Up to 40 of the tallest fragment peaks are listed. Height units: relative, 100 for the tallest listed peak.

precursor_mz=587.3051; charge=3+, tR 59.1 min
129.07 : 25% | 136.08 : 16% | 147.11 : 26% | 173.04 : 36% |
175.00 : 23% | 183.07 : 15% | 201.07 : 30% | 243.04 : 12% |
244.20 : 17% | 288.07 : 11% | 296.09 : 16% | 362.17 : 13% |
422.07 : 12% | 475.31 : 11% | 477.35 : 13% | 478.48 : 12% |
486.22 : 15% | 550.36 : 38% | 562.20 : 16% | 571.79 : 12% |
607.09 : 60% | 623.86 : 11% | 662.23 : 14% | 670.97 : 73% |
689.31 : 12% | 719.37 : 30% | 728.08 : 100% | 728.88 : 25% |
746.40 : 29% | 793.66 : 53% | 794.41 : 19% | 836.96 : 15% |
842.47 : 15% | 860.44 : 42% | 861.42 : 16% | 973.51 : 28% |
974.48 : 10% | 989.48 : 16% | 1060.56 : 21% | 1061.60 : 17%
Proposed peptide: SSMNQLQQWVNLRR
ID confidence: 99%
Elemental formula: C74H122N26O22S | Calculated monoisotopic mass: 1758.8948 Da | Precursor error: -0.7 ppm | Bond coverage: 6 of 13 | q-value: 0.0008 | Protein's organism: Mus musculus | Observed mass: 1758.893 Da | Order not fixed by the main ion series: S2-M3, Q8-R14
Matched peaks:
129.07 : 25% [n/a] | 136.08 : 16% [n/a] | 147.11 : 26% [a2] | 173.04 : 36% [n/a] |
175.00 : 23% [b2 or y1] | 183.07 : 15% [n/a] | 201.07 : 30% [n/a] | 243.04 : 12% [n/a] |
244.20 : 17% [n/a] | 288.07 : 11% [b3-18] | 296.09 : 16% [n/a] | 362.17 : 13% [n/a] |
422.07 : 12% [n/a] | 475.31 : 11% [n/a] | 477.35 : 13% [n/a] | 478.48 : 12% [n/a] |
486.22 : 15% [y7^2] | 550.36 : 38% [y8^2] | 562.20 : 16% [n/a] | 571.79 : 12% [n/a] |
607.09 : 60% [y9^2] | 623.86 : 11% [n/a] | 662.23 : 14% [n/a] | 670.97 : 73% [y10^2] |
689.31 : 12% [n/a] | 719.37 : 30% [n/a] | 728.08 : 100% [y11^2] | 728.88 : 25% [n/a] |
746.40 : 29% [n/a] | 793.66 : 53% [y12^2 or b13^2] | 794.41 : 19% [n/a] | 836.96 : 15% [y13^2] |
842.47 : 15% [n/a] | 860.44 : 42% [n/a] | 861.42 : 16% [n/a] | 973.51 : 28% [n/a] |
974.48 : 10% [n/a] | 989.48 : 16% [n/a] | 1060.56 : 21% [n/a] | 1061.60 : 17% [n/a]

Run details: In terms of species, the sample is from Mus musculus. The sample: strain: Swiss; material: brain synaptic membrane fraction; time: postnatal day 15. Peptides were generated by digestion with trypsin. Precursors were fragmented using HCD; instrument: Orbitrap Fusion. Fragment masses are of low resolution, good to about 0.5 m/z.